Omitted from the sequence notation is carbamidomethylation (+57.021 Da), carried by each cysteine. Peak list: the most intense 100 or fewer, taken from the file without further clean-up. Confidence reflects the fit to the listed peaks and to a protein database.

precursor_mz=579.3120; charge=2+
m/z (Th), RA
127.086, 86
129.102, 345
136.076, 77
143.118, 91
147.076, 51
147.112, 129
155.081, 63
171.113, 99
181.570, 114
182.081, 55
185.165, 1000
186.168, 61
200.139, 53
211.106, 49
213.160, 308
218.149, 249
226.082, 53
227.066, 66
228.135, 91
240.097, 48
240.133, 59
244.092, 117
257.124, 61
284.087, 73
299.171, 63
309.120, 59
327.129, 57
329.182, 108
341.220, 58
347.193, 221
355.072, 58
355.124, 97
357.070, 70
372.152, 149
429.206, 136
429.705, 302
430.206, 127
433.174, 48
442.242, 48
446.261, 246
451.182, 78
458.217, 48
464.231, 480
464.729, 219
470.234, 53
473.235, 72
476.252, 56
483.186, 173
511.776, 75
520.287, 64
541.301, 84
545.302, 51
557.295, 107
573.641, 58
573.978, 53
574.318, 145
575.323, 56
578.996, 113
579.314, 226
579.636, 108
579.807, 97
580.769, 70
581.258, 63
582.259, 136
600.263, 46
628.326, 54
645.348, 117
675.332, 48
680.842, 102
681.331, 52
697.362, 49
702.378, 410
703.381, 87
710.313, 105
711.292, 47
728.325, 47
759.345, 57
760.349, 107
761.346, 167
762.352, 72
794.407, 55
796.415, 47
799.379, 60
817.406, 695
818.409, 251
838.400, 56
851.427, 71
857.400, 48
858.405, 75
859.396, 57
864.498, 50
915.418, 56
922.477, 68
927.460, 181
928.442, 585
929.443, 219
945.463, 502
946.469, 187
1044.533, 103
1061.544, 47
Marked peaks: 147.112 y1 | 218.149 y2 | 347.193 y3 | 446.261 y4 | 574.318 y5 | 702.378 y7 | 817.406 y8 | 945.463 y9 | 473.235 y9²⁺ | 1044.533 y10 | 213.160 b2 | 341.220 b3 | 129.102 y1-H2O | 200.139 y2-H2O | 329.182 y3-H2O | 557.295 y5-NH3 | 628.326 y6-NH3 | 927.460 y9-H2O | 928.442 y9-NH3 | 464.231 y9-H2O²⁺ | 794.407 b8-NH3 | 185.165 a2 | 579.314 precursor²⁺ | 228.135 int(VQ) | 244.092 int(QD) | 257.124 int(GAQ) | 299.171 int(AQV) | 372.152 int(QDGA) | 186.168 a2+i | 464.729 y9-H2O²⁺+i | 575.323 y5+i | 703.381 y7+i | 818.409 y8+i | 929.443 y9-NH3+i | 946.469 y9+i
Rank 1: LVQDGAQVEAK (near certain)
Molecular formula: C49H84N14O18
Precursor mass error: +0.6 ppm
Backbone bonds with an ion: 9 of 10
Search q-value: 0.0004
Observed mass: 1156.609 Da

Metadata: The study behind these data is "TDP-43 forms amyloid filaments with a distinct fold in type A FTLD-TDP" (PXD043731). The sample under study is from Homo sapiens. Digestion was done with chymotrypsin. These are HCD spectra acquired on Orbitrap Eclipse.